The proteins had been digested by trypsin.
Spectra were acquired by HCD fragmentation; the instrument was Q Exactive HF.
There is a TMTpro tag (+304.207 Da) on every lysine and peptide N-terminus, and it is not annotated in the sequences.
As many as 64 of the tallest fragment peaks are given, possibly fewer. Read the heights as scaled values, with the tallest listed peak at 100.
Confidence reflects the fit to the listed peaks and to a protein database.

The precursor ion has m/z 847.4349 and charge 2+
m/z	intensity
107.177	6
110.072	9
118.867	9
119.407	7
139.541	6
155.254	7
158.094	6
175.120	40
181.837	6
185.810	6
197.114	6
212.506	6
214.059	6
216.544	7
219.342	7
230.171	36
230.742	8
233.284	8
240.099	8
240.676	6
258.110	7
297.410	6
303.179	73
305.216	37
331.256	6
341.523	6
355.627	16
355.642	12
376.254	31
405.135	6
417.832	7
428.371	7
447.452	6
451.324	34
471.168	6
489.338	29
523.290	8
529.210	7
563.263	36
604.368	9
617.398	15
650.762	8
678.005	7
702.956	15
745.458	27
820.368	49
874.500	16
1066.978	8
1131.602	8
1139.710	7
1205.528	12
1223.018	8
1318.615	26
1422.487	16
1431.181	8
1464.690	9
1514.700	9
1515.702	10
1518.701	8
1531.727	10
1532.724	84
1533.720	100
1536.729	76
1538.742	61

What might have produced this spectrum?
ALQQEQEMEQR [confident]

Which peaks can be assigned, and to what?
ion	m/z
y(1)-NH3+	158.094
y(1)+	175.120
y(2)+	303.179
cleaved tag	305.216
b(1)+	376.254
b(2)+	489.338
y(4)+	563.263
b(3)+	617.398
b(4)+	745.458
y(6)+	820.368
b(5)+	874.500
b(7)+	1131.602
y(9)+	1205.528
y(10)+	1318.615

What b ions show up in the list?
b1, b2, b3, b4, b5 and b7.

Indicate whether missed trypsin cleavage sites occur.
None present.